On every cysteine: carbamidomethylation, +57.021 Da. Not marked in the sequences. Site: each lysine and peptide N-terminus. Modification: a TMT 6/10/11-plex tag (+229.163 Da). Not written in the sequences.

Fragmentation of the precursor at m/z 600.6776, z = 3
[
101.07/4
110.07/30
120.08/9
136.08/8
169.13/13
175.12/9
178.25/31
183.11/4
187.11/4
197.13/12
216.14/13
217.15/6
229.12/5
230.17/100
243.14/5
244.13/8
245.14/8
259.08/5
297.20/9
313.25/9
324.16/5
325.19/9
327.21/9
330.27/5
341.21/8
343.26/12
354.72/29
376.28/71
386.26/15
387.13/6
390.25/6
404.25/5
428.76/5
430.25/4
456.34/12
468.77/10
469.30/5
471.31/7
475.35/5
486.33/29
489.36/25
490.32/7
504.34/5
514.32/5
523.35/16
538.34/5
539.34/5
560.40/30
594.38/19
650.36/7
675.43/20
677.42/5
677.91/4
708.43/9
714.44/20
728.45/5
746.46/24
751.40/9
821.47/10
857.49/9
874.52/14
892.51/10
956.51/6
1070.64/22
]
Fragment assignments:
110.07 imm. H
230.17 intact tag
297.20 b3++
343.26 b1
354.72 b4++
376.28 y1
404.25 b5++
456.34 b2
468.77 b6++
490.32 y2
650.36 y3
708.43 b4
751.40 y4
Sequence: LIHDVELTCNK
Est. probability: 99%
Competing matches: nothing close
PTMs: only the fixed ones
Theoretical neutral mass: 1799.0017 Da
Precursor mass error: +5.1 ppm
Share of listed intensity explained: 37%
Bond coverage: 10 of 10
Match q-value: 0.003
From protein: ABC transporter related (Dhaf_2922, B8FYM2)
Residues: 192-202
Organism: Desulfitobacterium hafniense
Stretches of unproven order: none

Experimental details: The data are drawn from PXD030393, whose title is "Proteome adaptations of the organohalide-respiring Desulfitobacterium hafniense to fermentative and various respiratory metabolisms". Source organism: Desulfitobacterium hafniense DCB-2. Recorded for this sample: strain: DCB-2; material: cells; extract: OFF-Gel peptide fraction; fraction: 05. Digestion of the proteins employed trypsin. Fragmentation: HCD; instrument: Orbitrap Fusion Lumos.